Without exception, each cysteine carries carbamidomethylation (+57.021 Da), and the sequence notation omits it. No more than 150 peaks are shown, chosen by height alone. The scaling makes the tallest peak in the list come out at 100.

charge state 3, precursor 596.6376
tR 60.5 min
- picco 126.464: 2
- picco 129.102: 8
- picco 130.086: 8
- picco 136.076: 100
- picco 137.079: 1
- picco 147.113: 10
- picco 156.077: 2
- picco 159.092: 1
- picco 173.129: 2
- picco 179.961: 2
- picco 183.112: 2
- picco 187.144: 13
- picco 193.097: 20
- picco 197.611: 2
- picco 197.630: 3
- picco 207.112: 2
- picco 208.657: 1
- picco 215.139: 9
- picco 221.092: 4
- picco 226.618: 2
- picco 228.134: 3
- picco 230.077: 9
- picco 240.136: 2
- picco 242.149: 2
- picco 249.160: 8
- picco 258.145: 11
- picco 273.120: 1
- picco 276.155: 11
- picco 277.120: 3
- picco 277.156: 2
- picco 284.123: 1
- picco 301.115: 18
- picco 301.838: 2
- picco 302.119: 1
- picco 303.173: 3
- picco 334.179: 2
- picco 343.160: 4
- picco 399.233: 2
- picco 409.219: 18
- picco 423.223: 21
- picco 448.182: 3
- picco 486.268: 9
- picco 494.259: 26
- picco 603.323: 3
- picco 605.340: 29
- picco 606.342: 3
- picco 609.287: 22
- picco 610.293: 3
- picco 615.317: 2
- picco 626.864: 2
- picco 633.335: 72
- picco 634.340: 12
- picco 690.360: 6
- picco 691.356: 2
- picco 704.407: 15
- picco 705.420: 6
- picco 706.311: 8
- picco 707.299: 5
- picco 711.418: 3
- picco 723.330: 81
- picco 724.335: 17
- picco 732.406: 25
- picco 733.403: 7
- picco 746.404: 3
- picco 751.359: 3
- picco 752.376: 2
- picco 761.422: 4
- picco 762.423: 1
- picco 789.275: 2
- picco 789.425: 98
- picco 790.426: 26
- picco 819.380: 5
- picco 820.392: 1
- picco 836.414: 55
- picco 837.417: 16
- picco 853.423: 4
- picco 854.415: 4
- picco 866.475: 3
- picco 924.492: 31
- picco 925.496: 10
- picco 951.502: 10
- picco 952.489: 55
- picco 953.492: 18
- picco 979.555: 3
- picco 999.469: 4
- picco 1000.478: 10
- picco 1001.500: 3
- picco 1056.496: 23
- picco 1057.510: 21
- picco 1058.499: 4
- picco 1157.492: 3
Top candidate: LRESFVGYLNDAFEK (confidence 0.99)
Mods: none
Chemical formula: C82H122N20O25
Calculated mass: 1786.8890 Da
Precursor mass error: +1.1 ppm
Bonds covered: 12 of 14
Protein: KTI12 protein (SMACR_02247, A0A8S8ZEA6)
Location: 400-414
Fragment ions:
147.11  y1
276.16  y2
423.22  y3
494.26  y4
609.29  y5
723.33  y6
836.41  y7
999.47  y8
1056.50  y9
399.23  b3
486.27  b4
633.34  b5
732.41  b6
789.43  b7
952.49  b8
129.10  y1-H2O
130.09  y1-NH3
258.15  y2-H2O
819.38  y7-NH3
605.34  a5
704.41  a6
924.49  a8
193.10  int. GY-CO
221.09  int. GY
228.13  int. LN
230.08  int. ND
249.16  int. YL-CO
277.12  int. FE
277.16  int. YL
301.12  int. NDA
334.18  int. SFV
343.16  int. LND
448.18  int. NDAF
136.08  Imm-Y
137.08  Imm-Y 13C
302.12  int. NDA 13C
606.34  a5 13C
610.29  y5 13C
634.34  b5 13C
724.34  y6 13C
733.40  b6 13C
790.43  b7 13C
837.42  y7 13C
925.50  a8 13C
953.49  b8 13C

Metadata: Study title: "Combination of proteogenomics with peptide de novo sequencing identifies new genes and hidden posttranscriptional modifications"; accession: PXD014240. Biological source: Sordaria macrospora. The sample: strain: R19027 (wild type); genotype: wild type; genome: PRJNA391581; material: mycelium; time: 7 days; medium: BMM liquid medium; method: trypsin digestion, pH 8. Protein cleavage by trypsin.